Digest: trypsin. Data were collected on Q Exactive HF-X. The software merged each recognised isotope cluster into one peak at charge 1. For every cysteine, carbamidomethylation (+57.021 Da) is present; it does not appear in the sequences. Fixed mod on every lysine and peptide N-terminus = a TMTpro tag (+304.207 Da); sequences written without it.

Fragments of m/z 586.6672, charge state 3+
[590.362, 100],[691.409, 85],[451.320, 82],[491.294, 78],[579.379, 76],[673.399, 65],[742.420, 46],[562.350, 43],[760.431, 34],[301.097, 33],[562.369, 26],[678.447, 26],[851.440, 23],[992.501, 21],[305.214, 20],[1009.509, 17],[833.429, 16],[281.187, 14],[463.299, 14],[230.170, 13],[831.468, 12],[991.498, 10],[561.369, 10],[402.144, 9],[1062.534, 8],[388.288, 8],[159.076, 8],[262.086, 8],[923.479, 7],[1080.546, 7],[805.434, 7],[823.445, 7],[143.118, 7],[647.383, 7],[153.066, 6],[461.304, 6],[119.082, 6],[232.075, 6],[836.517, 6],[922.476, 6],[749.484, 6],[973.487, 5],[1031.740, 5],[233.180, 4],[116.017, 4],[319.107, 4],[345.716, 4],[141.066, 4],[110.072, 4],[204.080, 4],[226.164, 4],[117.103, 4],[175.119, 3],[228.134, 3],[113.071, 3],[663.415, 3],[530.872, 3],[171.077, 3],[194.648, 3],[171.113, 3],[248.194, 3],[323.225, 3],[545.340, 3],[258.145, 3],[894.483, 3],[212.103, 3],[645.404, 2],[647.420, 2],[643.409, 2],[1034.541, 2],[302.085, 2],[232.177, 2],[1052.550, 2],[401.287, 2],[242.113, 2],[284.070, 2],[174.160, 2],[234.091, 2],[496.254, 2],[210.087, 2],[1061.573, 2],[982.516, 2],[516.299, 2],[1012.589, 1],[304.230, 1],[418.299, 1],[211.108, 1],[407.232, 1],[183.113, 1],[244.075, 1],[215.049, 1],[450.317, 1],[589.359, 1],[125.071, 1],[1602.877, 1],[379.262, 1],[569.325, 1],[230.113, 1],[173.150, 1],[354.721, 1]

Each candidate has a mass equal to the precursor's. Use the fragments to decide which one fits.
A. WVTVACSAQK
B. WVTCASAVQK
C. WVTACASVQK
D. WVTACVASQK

B, peptide WVTCASAVQK.

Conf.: secure, 99%
What each peak is: 590.36 is b2; 691.41 is b3; 451.32 is y1; 491.29 is b1; 579.38 is y2; 673.40 is b3-H2O; 562.35 is y2-NH3; 301.10 is internal-CAS-H2O; 562.37 is a2; 678.45 is y3; 851.44 is b4; 305.21 is cleaved tag; 1009.51 is b6; 833.43 is b4-H2O; 463.30 is a1; 991.50 is b6-H2O; 561.37 is y2-H2O; 1062.53 is b7-H2O; 159.08 is internal-AS; 262.09 is internal-TC; 1080.55 is b7; 823.45 is a4; 143.12 is internal-AV-CO; 232.08 is internal-CA; 836.52 is y5; 922.48 is b5; 749.48 is y4; 319.11 is internal-CAS; 141.07 is internal-AS-H2O; 204.08 is internal-CA-CO; 226.16 is y1^2; 228.13 is internal-VQ; 663.42 is a3; 171.11 is internal-AV; 258.15 is internal-SAV; 894.48 is a5; 212.10 is internal-ASA-H2O; 1052.55 is a7; 234.09 is internal-TC-CO; 244.08 is internal-TC-H2O; 230.11 is internal-ASA